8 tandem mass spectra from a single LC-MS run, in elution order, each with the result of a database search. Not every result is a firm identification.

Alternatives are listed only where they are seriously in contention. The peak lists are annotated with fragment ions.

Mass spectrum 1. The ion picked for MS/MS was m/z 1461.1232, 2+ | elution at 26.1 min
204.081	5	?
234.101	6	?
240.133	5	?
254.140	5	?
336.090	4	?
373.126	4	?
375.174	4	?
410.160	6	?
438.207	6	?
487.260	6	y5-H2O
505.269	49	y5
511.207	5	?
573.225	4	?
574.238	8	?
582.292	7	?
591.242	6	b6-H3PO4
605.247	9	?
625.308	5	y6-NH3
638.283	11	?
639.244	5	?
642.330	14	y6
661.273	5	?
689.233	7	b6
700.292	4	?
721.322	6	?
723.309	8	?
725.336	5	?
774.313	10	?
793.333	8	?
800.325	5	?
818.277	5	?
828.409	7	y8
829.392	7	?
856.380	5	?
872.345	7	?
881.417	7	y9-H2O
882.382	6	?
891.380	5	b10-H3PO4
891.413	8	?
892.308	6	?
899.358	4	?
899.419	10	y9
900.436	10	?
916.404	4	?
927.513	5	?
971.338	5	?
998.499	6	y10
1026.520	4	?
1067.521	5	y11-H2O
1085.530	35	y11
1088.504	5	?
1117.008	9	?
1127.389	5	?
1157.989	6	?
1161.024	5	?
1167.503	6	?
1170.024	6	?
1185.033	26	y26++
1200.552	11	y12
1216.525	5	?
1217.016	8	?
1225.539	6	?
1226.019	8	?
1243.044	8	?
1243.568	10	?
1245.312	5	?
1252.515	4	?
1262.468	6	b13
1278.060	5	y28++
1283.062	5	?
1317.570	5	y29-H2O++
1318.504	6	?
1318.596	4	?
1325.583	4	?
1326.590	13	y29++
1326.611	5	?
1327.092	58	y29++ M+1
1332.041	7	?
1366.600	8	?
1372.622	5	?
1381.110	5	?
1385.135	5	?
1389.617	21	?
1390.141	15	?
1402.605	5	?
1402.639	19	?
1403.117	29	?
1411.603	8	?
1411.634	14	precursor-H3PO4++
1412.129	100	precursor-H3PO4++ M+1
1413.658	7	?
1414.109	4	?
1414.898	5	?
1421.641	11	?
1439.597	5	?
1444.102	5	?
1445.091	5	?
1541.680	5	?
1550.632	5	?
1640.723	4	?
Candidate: TS[Phospho]PADHGGSVGSESGGSAVDSVAGEHSVSGR selected as M+1
Confidence: moderate, 75%
Lower-ranked matches: T[Phospho]SPADHGGSVGSESGGSAVDSVAGEHSVSGR selected as M+1 (very low, 10%)
The fragments leave the site open.
Source protein: E3 ubiquitin-protein ligase UBR4 (UBR4, Q5T4S7)

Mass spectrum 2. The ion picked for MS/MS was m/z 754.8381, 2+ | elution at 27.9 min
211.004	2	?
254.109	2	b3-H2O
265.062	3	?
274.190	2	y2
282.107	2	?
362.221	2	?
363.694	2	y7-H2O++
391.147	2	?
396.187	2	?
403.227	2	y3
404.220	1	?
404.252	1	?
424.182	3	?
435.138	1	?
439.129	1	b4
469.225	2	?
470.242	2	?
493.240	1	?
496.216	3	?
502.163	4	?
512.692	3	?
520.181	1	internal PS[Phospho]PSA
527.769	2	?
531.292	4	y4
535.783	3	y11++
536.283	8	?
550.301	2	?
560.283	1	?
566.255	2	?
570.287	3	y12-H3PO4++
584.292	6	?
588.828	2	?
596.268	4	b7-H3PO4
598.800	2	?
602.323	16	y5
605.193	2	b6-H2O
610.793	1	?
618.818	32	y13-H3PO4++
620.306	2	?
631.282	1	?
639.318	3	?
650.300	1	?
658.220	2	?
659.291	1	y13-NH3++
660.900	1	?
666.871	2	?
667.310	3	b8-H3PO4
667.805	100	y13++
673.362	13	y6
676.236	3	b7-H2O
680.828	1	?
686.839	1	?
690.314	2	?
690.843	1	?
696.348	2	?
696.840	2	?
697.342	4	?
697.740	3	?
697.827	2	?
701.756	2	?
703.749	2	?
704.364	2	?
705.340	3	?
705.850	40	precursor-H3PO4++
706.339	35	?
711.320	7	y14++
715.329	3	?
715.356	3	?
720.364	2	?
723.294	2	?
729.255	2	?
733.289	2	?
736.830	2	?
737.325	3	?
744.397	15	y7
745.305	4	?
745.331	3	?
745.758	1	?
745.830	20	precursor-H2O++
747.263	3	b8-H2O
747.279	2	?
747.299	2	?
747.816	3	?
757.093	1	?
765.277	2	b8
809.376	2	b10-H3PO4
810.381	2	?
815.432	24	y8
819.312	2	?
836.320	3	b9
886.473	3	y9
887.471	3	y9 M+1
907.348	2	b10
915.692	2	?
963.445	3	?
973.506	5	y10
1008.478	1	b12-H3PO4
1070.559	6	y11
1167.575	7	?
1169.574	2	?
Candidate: SSPS[Phospho]PSAAAAAQEVR
Confidence: very high, 99%
Lower-ranked matches: n/a
Theoretical neutral mass: 1507.6668 Da; Mass error: -3.4 ppm; Explained intensity: 64%; Source protein: Cullin-4B (CUL4B, Q13620)

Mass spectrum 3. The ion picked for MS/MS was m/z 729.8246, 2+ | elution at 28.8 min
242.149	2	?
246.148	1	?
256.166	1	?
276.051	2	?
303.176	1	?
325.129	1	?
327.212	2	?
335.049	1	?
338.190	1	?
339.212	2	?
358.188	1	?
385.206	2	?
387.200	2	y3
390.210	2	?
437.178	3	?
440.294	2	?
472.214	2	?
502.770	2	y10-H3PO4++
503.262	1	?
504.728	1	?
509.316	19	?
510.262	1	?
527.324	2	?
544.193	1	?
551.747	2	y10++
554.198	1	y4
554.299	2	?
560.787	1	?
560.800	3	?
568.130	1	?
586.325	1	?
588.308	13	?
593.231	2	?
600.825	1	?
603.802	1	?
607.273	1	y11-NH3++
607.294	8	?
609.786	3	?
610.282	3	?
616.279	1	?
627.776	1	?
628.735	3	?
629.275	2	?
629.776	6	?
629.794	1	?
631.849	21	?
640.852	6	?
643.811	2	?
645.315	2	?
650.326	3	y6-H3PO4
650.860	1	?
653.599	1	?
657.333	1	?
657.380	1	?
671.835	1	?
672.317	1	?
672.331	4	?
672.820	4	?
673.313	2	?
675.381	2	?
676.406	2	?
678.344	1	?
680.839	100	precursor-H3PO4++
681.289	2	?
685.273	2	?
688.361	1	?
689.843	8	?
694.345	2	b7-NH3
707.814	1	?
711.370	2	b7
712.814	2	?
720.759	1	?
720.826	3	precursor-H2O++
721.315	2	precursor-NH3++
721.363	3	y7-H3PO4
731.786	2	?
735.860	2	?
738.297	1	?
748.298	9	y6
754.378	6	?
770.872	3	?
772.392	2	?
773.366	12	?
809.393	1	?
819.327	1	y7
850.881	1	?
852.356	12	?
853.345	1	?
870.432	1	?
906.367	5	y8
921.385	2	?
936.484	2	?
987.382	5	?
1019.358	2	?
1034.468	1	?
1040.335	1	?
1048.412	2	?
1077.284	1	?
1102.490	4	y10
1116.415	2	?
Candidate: LDQPVSAPPS[Phospho]PRD
Confidence: low, 45%
Lower-ranked matches: n/a

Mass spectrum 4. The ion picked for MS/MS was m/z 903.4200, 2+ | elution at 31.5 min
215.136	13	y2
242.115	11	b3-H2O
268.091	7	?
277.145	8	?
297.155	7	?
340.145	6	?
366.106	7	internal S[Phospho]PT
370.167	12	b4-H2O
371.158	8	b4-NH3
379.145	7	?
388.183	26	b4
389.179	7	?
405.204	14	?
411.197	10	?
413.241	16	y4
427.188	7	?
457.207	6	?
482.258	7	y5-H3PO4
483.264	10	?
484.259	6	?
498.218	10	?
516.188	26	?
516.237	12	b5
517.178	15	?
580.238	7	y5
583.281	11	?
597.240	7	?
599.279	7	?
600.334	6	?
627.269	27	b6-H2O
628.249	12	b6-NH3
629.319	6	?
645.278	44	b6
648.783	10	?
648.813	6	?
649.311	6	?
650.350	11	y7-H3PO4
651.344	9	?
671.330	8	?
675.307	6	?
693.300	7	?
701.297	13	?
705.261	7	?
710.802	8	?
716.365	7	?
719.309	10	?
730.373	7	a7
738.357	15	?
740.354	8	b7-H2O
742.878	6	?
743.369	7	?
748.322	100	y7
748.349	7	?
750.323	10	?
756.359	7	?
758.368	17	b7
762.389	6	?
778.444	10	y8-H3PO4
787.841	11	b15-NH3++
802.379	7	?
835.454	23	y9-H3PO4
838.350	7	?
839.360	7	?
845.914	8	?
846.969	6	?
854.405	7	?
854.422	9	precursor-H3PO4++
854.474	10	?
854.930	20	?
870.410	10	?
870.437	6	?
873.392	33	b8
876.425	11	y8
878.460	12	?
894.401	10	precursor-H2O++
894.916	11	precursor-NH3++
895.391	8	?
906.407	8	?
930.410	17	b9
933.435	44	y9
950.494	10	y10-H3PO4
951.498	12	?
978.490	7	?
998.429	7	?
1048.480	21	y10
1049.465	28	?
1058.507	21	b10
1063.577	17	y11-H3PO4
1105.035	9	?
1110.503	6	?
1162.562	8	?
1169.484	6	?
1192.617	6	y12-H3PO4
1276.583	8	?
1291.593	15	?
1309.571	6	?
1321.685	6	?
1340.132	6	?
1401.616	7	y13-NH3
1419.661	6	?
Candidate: STAQQELDGKPAS[Phospho]PTPV
Confidence: very high, 98%
Lower-ranked matches: n/a
Theoretical neutral mass: 1804.8244 Da; Mass error: +0.6 ppm; Explained intensity: 51%; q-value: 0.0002; Source protein: Coatomer subunit beta' (COPB2, P35606)

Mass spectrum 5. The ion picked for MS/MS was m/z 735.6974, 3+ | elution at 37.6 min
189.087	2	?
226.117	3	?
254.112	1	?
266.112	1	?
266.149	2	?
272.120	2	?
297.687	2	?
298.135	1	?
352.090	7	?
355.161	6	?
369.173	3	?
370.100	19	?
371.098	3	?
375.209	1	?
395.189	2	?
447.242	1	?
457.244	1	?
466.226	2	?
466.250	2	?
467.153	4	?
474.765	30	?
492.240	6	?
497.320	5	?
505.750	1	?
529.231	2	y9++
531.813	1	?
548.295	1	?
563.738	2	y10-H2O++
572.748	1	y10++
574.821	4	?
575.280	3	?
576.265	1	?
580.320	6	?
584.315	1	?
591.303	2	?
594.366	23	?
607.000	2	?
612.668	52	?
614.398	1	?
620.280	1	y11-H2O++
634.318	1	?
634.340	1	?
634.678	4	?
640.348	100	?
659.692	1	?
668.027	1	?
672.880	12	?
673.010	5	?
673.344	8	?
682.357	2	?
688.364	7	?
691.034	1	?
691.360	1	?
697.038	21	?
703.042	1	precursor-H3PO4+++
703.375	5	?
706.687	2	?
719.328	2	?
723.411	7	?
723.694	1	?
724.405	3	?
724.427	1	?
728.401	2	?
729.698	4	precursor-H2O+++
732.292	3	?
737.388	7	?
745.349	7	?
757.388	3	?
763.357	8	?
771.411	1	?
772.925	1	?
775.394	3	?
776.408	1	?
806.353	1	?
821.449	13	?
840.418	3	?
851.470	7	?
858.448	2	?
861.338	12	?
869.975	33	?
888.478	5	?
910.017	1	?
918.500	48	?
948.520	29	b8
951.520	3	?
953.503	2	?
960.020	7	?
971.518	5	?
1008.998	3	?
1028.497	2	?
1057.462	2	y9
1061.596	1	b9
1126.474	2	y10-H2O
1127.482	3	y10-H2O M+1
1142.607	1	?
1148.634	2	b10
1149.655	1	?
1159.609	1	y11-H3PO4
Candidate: YQVLLSLMLSSQTKDQVT[Phospho]A
Confidence: very low, 10%
Lower-ranked matches: YQVLLSLMLSSQT[Phospho]KDQVTA (very low, 10%); YQVLLSLMLSS[Phospho]QTKDQVTA (very low, 5%)
The fragments leave the site open.

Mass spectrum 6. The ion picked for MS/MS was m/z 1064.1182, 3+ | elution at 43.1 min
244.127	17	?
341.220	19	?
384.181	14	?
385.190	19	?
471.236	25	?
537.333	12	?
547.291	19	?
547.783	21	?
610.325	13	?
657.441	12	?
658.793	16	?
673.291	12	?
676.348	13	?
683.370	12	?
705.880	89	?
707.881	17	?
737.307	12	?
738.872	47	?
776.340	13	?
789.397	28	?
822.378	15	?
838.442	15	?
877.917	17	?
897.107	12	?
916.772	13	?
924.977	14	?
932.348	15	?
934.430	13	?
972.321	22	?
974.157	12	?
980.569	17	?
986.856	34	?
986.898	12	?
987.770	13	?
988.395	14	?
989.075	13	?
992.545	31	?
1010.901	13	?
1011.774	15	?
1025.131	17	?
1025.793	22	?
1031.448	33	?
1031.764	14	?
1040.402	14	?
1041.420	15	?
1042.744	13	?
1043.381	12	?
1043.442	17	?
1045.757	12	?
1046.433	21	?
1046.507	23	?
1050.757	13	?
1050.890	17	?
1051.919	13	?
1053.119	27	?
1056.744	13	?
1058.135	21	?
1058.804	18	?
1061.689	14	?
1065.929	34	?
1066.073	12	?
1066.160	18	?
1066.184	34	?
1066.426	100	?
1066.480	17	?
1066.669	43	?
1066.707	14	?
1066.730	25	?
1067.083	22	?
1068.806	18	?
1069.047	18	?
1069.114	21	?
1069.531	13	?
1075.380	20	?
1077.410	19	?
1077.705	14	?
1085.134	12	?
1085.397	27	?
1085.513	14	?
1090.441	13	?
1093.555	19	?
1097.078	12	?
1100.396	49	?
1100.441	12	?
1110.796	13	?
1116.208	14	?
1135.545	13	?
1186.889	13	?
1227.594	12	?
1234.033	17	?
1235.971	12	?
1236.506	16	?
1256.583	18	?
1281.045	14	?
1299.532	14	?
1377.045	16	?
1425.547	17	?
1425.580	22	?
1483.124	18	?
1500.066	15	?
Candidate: not identified

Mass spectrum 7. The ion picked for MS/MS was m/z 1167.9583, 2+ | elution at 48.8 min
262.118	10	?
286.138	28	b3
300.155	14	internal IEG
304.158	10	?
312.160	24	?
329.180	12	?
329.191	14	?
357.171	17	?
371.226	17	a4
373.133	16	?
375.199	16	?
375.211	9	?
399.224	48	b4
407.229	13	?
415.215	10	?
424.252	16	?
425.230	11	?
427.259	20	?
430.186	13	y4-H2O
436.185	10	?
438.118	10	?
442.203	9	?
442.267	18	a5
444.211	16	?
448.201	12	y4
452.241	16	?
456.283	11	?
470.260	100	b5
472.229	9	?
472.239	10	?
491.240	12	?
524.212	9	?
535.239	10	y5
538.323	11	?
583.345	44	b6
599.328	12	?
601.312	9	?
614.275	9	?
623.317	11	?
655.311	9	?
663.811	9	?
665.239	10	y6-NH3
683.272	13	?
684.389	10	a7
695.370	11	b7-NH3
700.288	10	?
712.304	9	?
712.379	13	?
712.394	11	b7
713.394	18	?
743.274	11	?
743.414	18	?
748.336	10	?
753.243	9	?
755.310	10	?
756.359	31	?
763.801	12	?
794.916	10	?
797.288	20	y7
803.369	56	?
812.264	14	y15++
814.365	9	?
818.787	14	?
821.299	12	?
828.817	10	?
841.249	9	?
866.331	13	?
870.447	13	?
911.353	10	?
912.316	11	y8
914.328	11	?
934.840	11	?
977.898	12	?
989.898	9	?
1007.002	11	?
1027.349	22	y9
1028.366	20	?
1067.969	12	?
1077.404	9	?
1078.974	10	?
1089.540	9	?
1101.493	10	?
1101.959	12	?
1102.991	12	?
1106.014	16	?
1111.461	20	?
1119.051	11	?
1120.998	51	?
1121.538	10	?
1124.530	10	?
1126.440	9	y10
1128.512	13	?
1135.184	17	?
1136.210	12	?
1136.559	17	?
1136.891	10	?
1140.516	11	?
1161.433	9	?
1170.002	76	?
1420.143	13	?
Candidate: N[Deamidated]GILAIEGT[Phospho]GSDVDDDM[Oxidation]SGDEK
Confidence: low, 60%
Lower-ranked matches: n/a

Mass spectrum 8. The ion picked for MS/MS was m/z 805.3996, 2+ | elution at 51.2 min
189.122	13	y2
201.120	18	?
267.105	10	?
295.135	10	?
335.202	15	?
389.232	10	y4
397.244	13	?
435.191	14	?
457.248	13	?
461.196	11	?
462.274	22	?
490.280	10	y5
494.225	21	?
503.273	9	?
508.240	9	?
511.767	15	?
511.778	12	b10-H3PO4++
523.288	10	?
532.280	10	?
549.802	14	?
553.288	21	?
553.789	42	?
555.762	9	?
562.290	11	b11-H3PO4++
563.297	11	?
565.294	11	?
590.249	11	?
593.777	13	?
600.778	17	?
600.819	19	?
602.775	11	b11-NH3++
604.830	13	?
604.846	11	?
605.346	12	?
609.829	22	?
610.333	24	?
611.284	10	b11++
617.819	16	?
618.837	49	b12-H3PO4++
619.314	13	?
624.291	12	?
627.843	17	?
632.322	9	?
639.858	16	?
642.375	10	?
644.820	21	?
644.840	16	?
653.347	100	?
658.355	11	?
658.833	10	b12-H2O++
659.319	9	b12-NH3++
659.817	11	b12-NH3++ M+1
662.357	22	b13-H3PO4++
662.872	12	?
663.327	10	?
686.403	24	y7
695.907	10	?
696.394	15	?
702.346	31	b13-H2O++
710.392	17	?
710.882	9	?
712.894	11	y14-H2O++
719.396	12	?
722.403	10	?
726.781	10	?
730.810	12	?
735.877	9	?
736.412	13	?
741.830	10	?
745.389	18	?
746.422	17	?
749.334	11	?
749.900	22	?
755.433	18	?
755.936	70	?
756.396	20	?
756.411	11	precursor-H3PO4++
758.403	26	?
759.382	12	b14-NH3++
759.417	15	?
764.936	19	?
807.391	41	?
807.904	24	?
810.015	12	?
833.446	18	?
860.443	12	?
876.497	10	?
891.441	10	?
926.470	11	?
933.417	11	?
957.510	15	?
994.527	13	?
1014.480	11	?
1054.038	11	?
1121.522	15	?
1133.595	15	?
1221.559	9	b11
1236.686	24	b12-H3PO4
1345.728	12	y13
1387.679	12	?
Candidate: S[Phospho]PPVQPHTPVTISLG
Confidence: low, 55%
Lower-ranked matches: SPPVQPHT[Phospho]PVTISLG (very low, 10%)
The fragments leave the site open.

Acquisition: The biological source of the sample is Homo sapiens. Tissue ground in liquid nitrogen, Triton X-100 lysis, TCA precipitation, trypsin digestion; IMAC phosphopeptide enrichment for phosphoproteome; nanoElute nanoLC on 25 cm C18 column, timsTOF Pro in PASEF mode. Cleavage enzyme: trypsin.